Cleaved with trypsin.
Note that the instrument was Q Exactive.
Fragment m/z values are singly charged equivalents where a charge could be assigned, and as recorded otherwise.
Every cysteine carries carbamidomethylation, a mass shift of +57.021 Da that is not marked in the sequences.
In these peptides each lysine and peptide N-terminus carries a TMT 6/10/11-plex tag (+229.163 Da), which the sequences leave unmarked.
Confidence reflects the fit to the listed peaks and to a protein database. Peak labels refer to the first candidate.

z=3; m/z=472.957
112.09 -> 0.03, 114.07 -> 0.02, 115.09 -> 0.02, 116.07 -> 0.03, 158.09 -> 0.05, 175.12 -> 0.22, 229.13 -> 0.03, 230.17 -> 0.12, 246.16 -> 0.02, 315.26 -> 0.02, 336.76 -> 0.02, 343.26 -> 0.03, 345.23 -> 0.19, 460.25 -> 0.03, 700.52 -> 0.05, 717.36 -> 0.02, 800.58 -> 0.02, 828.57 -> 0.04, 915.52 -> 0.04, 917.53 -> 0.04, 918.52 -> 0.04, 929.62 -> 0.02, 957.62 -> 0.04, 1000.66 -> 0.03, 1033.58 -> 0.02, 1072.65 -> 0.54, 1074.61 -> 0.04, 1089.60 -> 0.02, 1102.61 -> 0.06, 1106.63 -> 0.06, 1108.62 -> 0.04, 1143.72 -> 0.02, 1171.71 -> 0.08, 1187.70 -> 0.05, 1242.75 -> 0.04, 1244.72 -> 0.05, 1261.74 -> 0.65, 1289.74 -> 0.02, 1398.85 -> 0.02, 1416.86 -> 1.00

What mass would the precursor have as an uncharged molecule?
In daltons, 1415.849, from (m/z − 1.00728) × 3.

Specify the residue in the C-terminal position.
Arginine (R).

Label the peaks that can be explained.
175.12 [y1 +R] | 246.16 [y2 +A] | 345.23 [y3 +V] | 460.25 [y4 +D] | 717.36 [y6 +QE] | 1074.61 [y7 +K] | 343.26 [b1 +L] | 700.52 [b2 +K] | 828.57 [b3 +Q] | 957.62 [b4 +E] | 1072.65 [b5 +D] | 1171.71 [b6 +V] | 1242.75 [b7 +A] | 158.09 [y1-NH3] | 229.13 [y2-NH3] | 315.26 [a1] | 800.58 [a3] | 929.62 [a4] | 1143.72 [a6] | 1416.86 [parent] | 112.09 [immonium R-NH3] | 230.17 [tag ion]

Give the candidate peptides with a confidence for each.
1. LKQEDVAR: 0.99

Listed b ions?
b1, b2, b3, b4, b5, b6 and b7.

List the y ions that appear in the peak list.
y1, y2, y3, y4, y6 and y7.

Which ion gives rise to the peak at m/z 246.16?
m/z: 246.16 | Ion: y2 | Description: the last 2 residues (AR), charge 1+

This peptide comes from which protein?
Helix-turn-helix XRE-family like protein (H16_B1672, Q0K0L7), residues 26 to 33.